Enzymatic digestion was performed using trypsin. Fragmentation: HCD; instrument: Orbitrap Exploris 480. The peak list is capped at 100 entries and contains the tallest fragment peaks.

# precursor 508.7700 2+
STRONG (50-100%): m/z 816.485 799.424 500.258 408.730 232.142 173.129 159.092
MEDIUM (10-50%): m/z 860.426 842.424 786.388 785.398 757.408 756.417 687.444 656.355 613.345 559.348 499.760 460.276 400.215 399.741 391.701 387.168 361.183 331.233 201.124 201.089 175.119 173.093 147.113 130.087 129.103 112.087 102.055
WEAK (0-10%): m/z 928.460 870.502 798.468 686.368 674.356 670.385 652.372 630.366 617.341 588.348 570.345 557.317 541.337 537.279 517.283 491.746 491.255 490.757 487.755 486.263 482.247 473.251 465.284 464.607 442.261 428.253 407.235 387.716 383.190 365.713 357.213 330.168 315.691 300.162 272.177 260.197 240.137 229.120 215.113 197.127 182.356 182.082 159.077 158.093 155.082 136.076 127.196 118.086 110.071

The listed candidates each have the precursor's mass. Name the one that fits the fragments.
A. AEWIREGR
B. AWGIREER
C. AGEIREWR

Option A.

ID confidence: 99%
Peak identities:
mz,ion
175.119,y1
232.142,y2
361.183,y3
517.283,y4
630.366,y5
315.691,y5(2+)
408.730,y6(2+)
473.251,y7(2+)
201.089,b2
387.168,b3
500.258,b4
656.355,b5
785.398,b6
842.424,b7
158.093,y1-17
215.113,y2-17
613.345,y5-17
799.424,y6-17
400.215,y6-17(2+)
928.460,y7-17
482.247,b4-18
173.093,a2
757.408,a6
499.760,precursor-18(2+)
102.055,Imm-E
112.087,Imm-R-17
159.092,Imm-W